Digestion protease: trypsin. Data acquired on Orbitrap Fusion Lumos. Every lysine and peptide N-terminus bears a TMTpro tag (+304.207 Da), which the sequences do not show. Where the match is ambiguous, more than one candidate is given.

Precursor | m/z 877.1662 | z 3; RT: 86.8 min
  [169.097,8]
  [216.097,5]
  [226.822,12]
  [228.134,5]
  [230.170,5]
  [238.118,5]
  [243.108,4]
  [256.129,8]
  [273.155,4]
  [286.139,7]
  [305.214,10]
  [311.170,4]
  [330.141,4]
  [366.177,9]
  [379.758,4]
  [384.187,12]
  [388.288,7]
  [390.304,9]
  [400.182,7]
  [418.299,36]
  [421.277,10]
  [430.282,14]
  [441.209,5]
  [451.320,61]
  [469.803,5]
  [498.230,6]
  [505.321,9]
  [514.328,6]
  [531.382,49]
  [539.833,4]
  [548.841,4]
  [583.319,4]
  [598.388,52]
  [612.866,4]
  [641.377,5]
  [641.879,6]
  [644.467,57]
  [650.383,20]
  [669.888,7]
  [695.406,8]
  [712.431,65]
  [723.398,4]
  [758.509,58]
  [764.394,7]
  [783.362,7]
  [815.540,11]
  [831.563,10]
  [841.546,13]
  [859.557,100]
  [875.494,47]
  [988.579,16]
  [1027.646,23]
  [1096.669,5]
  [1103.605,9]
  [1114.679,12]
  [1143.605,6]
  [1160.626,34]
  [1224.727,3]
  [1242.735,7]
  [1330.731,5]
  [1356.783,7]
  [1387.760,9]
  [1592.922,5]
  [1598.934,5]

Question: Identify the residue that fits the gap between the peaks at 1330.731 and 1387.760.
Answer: Gap 57.029: glycine (G), residue mass 57.021.

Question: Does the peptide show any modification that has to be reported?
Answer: Nope.

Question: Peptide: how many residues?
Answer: It has 19 residues.

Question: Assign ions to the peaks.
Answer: internal PA at 169.097; internal NT at 216.097; internal IN at 228.134; internal PAS-H2O at 238.118; internal QGG at 243.108; internal PAS at 256.129; internal IGD at 286.139; cleaved tag at 305.214; internal SQGG at 330.141; internal NTPA at 384.187; a1 at 390.304; b1 at 418.299; internal PASQG at 441.209; y1 at 451.320; internal PASQGG at 498.230; b2 at 531.382; y2 at 598.388; b3 at 644.467; y3-NH3 at 695.406; y3 at 712.431; b4 at 758.509; a5 at 831.563; b5-H2O at 841.546; b5 at 859.557; y4 at 875.494; y5 at 988.579; b7 at 1027.646; b8-H2O at 1096.669; y6 at 1103.605; b8 at 1114.679; y7-NH3 at 1143.605; y7 at 1160.626; b9-H2O at 1224.727; b9 at 1242.735; y9 at 1330.731; b11 at 1356.783; y10 at 1387.760

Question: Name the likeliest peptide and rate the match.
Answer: ILINTPASQGGIGDLYNFK 99%

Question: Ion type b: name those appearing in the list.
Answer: b1, b2, b3, b4, b5, b7, b8, b9 and b11.